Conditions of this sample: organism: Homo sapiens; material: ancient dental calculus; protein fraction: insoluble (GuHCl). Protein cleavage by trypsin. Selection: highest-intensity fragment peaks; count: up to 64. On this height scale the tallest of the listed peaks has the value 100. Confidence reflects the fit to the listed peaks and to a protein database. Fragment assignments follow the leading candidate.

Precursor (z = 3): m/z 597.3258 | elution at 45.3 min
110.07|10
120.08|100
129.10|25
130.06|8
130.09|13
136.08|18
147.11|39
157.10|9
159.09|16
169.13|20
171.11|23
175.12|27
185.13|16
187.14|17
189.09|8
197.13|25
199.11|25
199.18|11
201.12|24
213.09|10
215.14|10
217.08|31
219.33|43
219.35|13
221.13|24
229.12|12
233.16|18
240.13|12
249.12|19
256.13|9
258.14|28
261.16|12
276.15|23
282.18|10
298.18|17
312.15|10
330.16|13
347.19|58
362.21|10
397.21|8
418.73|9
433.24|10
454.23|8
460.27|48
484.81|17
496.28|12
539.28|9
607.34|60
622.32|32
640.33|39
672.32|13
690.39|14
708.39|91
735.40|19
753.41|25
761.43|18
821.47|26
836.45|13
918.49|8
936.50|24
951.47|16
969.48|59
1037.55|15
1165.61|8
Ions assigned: {"y1 +K": 147.11, "y2 +E": 276.15, "y3 +A": 347.19, "y4 +I": 460.27, "y5 +F": 607.34, "y6 +T": 708.39, "y7 +L": 821.47, "y8 +D": 936.50, "y9 +T": 1037.55, "b2 +VP": 197.13, "b3 +T": 298.18, "b5 +PT": 496.28, "b7 +GS": 640.33, "b8 +L": 753.41, "b10 +TD": 969.48, "y1-H2O": 129.10, "y1-NH3": 130.09, "y2-H2O": 258.14, "y3-NH3": 330.16, "y8-H2O": 918.49, "b7-H2O": 622.32, "b8-H2O": 735.40, "b9-H2O": 836.45, "b10-H2O": 951.47, "b12-H2O": 1165.61, "a2": 169.13, "internal PT-CO": 171.11, "internal IA": 185.13, "internal LT-CO": 187.14, "internal TD-CO": 189.09, "internal PT": 199.11, "internal SL": 201.12, "internal LT": 215.14, "internal TD": 217.08, "internal TF-CO": 221.13, "internal DL": 229.12, "internal FI-CO": 233.16, "internal TF": 249.12, "internal PTG": 256.13, "internal FI": 261.16, "internal LTF": 362.21, "internal PTPT": 397.21, "internal TFIA": 433.24, "internal PTPTG": 454.23, "imm(F)": 120.08}
Sequence: VPTPTGSLTDLTFIAEK [0.95]
Elemental formula: C81H132N18O27 | Calculated mass: 1788.9509 Da | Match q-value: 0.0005 | Measured neutral mass: 1788.956 Da | Residues the ladder does not order: V1-P2, P4-T5, G6-S7